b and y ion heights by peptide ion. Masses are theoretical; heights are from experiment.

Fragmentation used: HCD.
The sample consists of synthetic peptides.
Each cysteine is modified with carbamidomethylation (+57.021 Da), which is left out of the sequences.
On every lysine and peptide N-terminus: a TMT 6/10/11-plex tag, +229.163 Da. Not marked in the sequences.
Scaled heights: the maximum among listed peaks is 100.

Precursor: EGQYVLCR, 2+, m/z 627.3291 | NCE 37
175.12 39 y1
335.15 8 y2
359.21 17 b1
416.23 6 b2
448.23 11 y3
544.29 60 b3
547.30 8 y4
707.36 100 b4
710.37 12 y5
806.42 77 b5
838.42 6 y6
895.45 56 y7
919.51 31 b6

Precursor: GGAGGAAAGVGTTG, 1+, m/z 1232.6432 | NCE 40
177.09 4 y2
287.19 20 b1
344.21 30 b2
415.25 29 b3
472.27 32 b4
529.29 85 b5
600.33 100 b6
671.37 68 b7
742.40 34 b8
799.43 30 b9
898.49 4 b10
955.52 3 b11

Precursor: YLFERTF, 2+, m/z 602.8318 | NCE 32
166.09 25 y1
267.13 43 y2
393.23 41 b1
423.24 47 y3
469.77 100 b5²⁺
506.32 65 b2
520.29 29 b6²⁺
653.39 52 b3
699.35 19 y5
782.43 61 b4
812.43 42 y6